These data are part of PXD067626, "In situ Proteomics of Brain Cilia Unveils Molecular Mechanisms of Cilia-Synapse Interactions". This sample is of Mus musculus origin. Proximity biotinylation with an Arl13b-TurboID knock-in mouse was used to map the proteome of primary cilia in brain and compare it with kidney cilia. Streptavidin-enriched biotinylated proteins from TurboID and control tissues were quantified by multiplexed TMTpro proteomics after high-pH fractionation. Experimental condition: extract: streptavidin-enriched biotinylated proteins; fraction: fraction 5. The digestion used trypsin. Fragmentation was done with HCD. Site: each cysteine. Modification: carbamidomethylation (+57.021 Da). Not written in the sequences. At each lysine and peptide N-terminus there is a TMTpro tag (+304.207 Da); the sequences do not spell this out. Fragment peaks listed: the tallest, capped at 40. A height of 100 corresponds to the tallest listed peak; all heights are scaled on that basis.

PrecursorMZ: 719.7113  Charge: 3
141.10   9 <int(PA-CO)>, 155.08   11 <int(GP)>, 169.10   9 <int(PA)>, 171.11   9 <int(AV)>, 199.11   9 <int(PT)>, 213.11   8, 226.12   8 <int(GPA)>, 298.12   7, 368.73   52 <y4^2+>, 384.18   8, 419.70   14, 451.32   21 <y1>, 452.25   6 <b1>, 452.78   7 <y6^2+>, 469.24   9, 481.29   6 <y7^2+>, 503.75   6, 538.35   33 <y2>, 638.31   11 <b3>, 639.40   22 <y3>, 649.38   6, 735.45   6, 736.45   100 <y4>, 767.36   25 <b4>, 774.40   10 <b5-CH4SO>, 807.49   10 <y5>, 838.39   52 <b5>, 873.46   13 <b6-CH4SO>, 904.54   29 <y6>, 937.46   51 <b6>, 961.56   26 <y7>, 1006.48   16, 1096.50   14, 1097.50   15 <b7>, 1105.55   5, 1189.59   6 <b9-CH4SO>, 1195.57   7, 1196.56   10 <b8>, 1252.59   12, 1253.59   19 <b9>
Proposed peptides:
#1 M[+15.9949]ADEAVCVGPAPTSK - firm, 99%
Molecular formula: C79[13C]14H155N19[15N]4O30S2 | Precursor mass error: +0.8 ppm | Explained intensity: 83% | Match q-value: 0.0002 | Protein: Propionyl-CoA carboxylase alpha chain, mitochondrial (Pcca, Q91ZA3) | Position in protein: 101-115 | Taxon: Mus musculus